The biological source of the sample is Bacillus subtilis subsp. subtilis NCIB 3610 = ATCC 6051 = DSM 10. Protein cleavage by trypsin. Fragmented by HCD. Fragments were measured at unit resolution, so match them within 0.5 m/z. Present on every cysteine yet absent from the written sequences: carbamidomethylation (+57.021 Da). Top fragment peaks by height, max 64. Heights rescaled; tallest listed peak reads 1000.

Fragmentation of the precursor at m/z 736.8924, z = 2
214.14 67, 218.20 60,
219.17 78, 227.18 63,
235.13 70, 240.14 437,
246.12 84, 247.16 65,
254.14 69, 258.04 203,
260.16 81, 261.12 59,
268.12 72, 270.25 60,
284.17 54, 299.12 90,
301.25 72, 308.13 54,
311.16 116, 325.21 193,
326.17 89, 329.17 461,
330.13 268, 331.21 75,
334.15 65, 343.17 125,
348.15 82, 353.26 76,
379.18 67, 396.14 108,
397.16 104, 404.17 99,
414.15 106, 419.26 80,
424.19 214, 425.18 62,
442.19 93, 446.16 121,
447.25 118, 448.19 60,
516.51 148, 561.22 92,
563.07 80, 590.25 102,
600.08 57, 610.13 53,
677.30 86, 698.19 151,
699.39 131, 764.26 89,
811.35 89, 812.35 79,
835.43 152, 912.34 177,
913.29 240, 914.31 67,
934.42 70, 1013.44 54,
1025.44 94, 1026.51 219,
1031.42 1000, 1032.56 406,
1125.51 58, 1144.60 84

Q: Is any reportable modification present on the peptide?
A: Nope.

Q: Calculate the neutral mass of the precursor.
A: 1471.770 Da, from (m/z − 1.00728) × 2.

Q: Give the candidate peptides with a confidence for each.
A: GTVALPVASSWGEAK [99%]

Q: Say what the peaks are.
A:
218.20,y2
240.14,b3-H2O
258.04,b3
301.25,a4
311.16,b4-H2O
329.17,b4
404.17,y4
414.15,a5
424.19,b5-H2O
442.19,b5
516.51,y10²⁺
590.25,y5
677.30,y6
764.26,y7
835.43,y8
934.42,y9
1013.44,y10-H2O
1031.42,y10
1032.56,y10 isotope
1144.60,y11

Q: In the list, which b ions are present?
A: b3, b4 and b5.

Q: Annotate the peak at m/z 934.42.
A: The annotation at m/z 934.42 is y9, which stands for the last 9 residues (VASSWGEAK), charge 1+.

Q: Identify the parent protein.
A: Phage-like element PBSX protein XkdK (xkdK, P54331), residues 35 to 49.

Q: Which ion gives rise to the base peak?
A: The peak at m/z 1031.42 is assigned to y10, which represents the last 10 residues (PVASSWGEAK), charge 1+.